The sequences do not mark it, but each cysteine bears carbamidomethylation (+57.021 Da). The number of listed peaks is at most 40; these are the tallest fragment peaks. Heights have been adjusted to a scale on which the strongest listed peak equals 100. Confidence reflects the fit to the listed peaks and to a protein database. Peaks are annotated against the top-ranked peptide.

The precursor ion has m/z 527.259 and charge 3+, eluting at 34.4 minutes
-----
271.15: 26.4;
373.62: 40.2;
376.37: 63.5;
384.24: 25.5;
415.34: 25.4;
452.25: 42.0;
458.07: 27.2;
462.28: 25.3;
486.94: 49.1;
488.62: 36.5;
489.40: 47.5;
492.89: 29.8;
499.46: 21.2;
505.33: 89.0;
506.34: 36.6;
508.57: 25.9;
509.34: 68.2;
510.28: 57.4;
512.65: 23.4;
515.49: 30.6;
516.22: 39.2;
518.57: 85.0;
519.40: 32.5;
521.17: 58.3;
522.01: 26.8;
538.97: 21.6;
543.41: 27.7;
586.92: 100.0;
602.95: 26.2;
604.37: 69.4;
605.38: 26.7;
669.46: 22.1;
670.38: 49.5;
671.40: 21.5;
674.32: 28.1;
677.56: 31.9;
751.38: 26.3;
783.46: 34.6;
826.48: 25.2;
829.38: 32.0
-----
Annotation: y5 at 505.33, y6 +V at 604.37, y7 +F at 751.38, b7 at 829.38, b7^2 at 415.34, b8^2 +F at 488.62, b10^2 +VE at 602.95, y4 or y7^2 at 376.37, y5+i at 506.34, y6+i at 605.38
Best candidate: KFPPDDEFVEAASK, high
PTMs: none; Chemical formula: C72H106N16O24; Monoisotopic mass: 1578.7566 Da; Share of listed intensity explained: 27%; Cleavages seen: 4 of 13; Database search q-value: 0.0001; Measured neutral mass: 1578.755 Da

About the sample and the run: Conditions of this sample: run type: standard; material: synthetic tryptic peptide pool. Instrument used: Orbitrap Fusion ETD. Fragmentation used: CID. MS2 resolution: low (0.5 m/z tolerance). Origin: chemical peptide synthesis.